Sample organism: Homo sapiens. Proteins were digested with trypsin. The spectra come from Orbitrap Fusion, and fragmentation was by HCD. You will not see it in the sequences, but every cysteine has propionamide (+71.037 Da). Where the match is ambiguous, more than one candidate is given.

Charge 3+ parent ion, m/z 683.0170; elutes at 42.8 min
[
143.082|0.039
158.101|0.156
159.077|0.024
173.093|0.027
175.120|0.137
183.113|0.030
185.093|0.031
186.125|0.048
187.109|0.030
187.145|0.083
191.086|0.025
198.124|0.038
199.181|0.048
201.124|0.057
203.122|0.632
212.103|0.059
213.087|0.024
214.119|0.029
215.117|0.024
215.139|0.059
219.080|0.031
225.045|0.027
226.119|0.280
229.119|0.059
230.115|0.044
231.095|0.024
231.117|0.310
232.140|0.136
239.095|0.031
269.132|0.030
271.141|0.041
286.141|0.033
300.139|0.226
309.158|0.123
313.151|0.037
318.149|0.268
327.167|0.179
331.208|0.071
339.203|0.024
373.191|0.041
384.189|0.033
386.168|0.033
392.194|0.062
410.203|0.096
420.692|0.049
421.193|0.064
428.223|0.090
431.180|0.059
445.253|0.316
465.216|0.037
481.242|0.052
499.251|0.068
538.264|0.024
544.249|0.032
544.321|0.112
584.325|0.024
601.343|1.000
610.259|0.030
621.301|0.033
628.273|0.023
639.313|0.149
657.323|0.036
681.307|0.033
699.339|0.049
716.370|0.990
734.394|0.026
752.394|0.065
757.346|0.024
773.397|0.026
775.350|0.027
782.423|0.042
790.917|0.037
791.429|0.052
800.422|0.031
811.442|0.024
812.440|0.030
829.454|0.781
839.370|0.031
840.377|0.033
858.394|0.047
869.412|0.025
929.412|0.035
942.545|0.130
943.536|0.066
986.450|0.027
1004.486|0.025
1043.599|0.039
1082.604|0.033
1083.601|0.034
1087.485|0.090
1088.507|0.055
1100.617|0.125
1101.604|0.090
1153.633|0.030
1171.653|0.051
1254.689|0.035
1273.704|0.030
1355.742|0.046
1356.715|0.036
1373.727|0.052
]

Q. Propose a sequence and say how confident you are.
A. MVSMPQTTAGTILDGVNVGR (confidence 99%)

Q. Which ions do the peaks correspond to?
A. 159.077 is internal GT; 173.093 is internal TA; 175.120 is y1; 186.125 is internal VN-CO; 187.109 is internal VS; 187.145 is internal TI-CO; 191.086 is internal SM-CO; 198.124 is internal PQ-CO; 201.124 is internal LD-CO; 203.122 is a2; 212.103 is internal QT-H2O; 214.119 is internal VN; 215.117 is y2-NH3; 215.139 is internal TI; 219.080 is internal SM; 226.119 is internal PQ; 229.119 is internal LD; 230.115 is internal QT; 231.117 is b2; 232.140 is y2; 271.141 is internal GVN; 286.141 is internal LDG; 300.139 is b3-H2O; 309.158 is internal PQT-H2O; 318.149 is b3; 327.167 is internal PQT; 331.208 is y3; 386.168 is internal DGVN; 428.223 is y4-NH3; 431.180 is b4-H2O; 445.253 is y4; 499.251 is internal PQTTA; 544.321 is y5; 601.343 is y6; 699.339 is y7-NH3; 716.370 is y7; 757.346 is b7-H2O; 775.350 is b7; 811.442 is y8-H2O; 829.454 is y8; 858.394 is b8-H2O; 942.545 is y9; 986.450 is b10-H2O; 1082.604 is y11-H2O; 1083.601 is y11-H2O+i; 1087.485 is b11-H2O; 1100.617 is y11; 1153.633 is y12-H2O; 1171.653 is y12; 1254.689 is y13-H2O; 1355.742 is y14-H2O; 1356.715 is y14-NH3